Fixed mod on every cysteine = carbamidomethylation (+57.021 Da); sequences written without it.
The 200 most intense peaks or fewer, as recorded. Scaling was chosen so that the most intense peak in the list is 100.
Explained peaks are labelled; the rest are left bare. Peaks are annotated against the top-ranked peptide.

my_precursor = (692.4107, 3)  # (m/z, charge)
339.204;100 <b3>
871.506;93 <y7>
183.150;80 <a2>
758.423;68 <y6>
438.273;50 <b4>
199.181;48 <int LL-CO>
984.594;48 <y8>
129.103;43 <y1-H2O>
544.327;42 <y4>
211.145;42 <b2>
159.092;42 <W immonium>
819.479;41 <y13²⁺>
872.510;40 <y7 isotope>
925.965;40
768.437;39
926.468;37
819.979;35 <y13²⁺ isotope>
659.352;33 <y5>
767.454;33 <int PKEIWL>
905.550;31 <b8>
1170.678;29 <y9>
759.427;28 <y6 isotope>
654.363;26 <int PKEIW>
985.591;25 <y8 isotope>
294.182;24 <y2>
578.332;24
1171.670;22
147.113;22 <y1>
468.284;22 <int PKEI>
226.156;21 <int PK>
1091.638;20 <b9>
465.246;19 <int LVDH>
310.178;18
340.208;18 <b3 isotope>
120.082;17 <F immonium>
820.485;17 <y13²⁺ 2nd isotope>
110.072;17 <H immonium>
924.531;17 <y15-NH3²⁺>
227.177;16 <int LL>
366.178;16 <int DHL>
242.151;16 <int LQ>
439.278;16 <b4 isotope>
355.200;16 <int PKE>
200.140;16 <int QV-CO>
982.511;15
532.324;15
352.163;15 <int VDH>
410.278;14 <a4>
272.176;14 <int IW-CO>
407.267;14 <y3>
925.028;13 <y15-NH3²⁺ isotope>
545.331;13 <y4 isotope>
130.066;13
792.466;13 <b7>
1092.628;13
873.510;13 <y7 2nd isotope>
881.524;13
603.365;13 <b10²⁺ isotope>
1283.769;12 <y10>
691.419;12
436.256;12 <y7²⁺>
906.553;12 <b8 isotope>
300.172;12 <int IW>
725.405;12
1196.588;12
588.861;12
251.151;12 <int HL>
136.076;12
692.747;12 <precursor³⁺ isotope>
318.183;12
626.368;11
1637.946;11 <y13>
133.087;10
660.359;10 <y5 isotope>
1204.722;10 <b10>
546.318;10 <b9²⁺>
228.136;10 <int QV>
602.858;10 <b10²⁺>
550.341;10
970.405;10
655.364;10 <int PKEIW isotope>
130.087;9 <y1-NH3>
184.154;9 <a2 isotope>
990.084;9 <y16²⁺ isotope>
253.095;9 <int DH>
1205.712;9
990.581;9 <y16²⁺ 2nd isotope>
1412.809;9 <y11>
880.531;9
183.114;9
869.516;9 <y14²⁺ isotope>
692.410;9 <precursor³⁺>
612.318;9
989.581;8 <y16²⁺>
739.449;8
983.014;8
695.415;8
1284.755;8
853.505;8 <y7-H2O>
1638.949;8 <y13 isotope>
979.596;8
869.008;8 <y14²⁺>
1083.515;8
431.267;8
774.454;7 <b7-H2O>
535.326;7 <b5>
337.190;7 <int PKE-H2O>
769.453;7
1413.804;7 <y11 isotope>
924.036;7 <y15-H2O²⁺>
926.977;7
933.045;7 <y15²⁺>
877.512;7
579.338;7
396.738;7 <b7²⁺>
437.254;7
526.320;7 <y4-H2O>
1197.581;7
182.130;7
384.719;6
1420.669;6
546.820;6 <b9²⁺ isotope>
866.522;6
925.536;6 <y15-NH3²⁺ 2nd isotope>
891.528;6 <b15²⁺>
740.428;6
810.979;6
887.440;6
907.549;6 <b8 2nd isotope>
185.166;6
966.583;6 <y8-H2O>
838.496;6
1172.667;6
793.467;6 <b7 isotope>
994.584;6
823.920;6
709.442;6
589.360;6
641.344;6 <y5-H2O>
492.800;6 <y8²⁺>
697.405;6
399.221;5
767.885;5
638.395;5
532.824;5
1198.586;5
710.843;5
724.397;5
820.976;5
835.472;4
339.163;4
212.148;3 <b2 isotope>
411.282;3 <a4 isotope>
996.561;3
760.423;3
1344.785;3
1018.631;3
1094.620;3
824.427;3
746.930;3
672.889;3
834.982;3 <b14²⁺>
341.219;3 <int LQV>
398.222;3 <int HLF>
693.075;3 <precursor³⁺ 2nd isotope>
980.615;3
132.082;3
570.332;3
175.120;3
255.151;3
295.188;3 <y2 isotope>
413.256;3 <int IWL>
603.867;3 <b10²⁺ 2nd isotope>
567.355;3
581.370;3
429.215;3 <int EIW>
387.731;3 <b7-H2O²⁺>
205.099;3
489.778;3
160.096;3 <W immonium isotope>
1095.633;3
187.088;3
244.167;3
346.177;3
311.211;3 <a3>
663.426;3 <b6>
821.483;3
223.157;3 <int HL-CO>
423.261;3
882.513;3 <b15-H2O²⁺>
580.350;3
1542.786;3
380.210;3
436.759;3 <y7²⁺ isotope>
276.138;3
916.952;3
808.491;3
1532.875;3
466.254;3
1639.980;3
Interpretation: PLQVPKEIWLLVDHLFK, 0.99
Modified residues: none
Chemical formula: C102H159N23O23
Calculated mass: 2074.1979 Da
Mass error: +5.9 ppm
Explained intensity: 71%
Protein match: Inositol polyphosphate 5-phosphatase OCRL (OCRL, Q01968)
Protein positions: 731-747
Observed mass: 2074.210 Da
Order taken from the database: none

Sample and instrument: Species sampled: Homo sapiens. Proteins were proteolysed with trypsin. Which fragmentation method? HCD.